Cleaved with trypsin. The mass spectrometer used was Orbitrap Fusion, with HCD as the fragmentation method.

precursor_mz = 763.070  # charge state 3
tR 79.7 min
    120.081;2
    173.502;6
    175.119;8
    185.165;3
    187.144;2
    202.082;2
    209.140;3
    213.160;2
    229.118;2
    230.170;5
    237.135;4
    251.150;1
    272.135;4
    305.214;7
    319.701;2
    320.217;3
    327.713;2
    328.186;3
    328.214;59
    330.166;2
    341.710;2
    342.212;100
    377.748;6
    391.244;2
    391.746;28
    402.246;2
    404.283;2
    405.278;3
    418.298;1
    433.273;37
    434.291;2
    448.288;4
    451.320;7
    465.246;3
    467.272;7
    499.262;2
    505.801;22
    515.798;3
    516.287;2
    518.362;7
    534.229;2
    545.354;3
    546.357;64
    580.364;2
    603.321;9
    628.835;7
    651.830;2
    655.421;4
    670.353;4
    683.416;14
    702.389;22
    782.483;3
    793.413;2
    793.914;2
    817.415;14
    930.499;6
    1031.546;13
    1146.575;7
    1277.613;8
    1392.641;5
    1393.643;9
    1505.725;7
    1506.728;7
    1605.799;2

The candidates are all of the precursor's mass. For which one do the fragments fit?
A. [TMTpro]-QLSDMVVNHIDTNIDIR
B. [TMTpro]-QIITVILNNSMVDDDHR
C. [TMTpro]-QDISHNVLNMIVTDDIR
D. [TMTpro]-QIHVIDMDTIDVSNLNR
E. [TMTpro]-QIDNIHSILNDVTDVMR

Answer: D
The b and y ions that match come to 3 for A, 3 for B, 2 for C, 22 for D and 3 for E.

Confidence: confident, 99%
Fragment matches: y1 175.119, int(VI-CO) 185.165, int(SN) 202.082, int(HV-CO) 209.140, int(VI) 213.160, int(ID) 229.118, int(HV) 237.135, int(IH) 251.150, y2-NH3 272.135, intact tag 305.214, int(VID) 328.186, int(DTI) 330.166, b3++ 342.212, b4++ 391.746, y3 402.246, a1 405.278, b1 433.273, b5++ 448.288, int(HVID) 465.246, y4-NH3 499.262, b6++ 505.801, y4 516.287, a2 518.362, b2 546.357, y5 603.321, b8++ 628.835, a3 655.421, b9-H2O++ 670.353, b3 683.416, y6 702.389, b4 782.483, b11++ 793.413, b11++ 13C 793.914, y7 817.415, y8 930.499, y9 1031.546, y10 1146.575, y11 1277.613, y12 1392.641, y12 13C 1393.643, y13 1505.725, y13 13C 1506.728